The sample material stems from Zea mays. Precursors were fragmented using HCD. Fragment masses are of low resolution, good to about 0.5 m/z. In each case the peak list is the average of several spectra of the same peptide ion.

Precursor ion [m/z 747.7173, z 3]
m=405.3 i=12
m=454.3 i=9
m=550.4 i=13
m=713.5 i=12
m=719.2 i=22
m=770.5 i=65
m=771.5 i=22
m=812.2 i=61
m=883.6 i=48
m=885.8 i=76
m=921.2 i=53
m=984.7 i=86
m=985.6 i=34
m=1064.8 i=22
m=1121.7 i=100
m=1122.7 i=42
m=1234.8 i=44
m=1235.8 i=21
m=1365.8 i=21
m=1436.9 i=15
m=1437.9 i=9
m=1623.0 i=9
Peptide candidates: {"LSEAAFGEAMLHTIGYIYVR": "99%"}
Matched intensity: 98%
Bonds covered: 13 of 19
Peaks accounted for: b5-18 = 454.3; y4 = 550.4; y5 = 713.5; y12(2+) = 719.2; y6 = 770.5; y6 13C = 771.5; y14(2+) = 812.2; y7 = 883.6; y15(2+) = 885.8; y16(2+) = 921.2; y8 = 984.7; y8 13C = 985.6; y19(2+) = 1064.8; y9 = 1121.7; y9 13C = 1122.7; y10 = 1234.8; y10 13C = 1235.8; y11 = 1365.8; y12 = 1436.9; y12 13C = 1437.9; y14 = 1623.0